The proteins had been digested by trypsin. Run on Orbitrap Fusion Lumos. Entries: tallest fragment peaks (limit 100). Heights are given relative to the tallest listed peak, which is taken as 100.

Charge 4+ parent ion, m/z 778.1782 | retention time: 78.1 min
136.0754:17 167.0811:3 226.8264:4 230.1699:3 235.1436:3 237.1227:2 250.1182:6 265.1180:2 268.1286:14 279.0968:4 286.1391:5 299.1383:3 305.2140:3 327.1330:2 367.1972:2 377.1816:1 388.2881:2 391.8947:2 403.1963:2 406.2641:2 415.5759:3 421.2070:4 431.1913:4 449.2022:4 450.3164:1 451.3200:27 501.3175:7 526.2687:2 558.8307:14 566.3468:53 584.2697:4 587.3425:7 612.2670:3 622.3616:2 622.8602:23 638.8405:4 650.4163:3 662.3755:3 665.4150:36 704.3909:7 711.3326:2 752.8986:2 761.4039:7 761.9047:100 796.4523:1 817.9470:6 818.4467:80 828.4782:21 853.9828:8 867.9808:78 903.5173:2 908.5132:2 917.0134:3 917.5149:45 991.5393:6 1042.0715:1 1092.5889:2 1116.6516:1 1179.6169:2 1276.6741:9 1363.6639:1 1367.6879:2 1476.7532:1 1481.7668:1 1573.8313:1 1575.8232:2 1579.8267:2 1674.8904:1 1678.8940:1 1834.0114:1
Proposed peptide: [+304.2071]-TYK[+304.2071]DGAYDLVVPSTYYVDK[+304.2071], probability 0.99
PTMs: a TMTpro tag on the N-terminus, a TMTpro tag on K3 and a TMTpro tag on K19
Formula: C126[13C]21H224N24[15N]6O42
Calculated mass: 3108.6841 Da
Error: -0.1 ppm
Intensity explained: 86%
Backbone bonds with an ion: 17 of 18
Marked peaks:
ion	m/z
y1	451.3200
y2	566.3468
y3	665.4150
y4	828.4782
y5	991.5393
y6	1092.5889
y7	1179.6169
y8	1276.6741
y8²⁺	638.8405
b1	406.2641
b3²⁺	501.3175
b4	1116.6516
b4²⁺	558.8307
b5²⁺	587.3425
b6²⁺	622.8602
b7²⁺	704.3909
b8²⁺	761.9047
b9²⁺	818.4467
b10²⁺	867.9808
b11	1834.0114
b11²⁺	917.5149
b8-H2O²⁺	752.8986
b11-H2O²⁺	908.5132
internal-TY-CO	237.1227
internal-TY	265.1180
internal-PST-H2O	268.1286
internal-YD	279.0968
internal-PST	286.1391
internal-YY-CO	299.1383
internal-YY	327.1330
internal-PSTY	449.2022
internal-PSTYY	612.2670
internal-PSTYYV	711.3326
Imm-Y	136.0754
cleaved tag	305.2140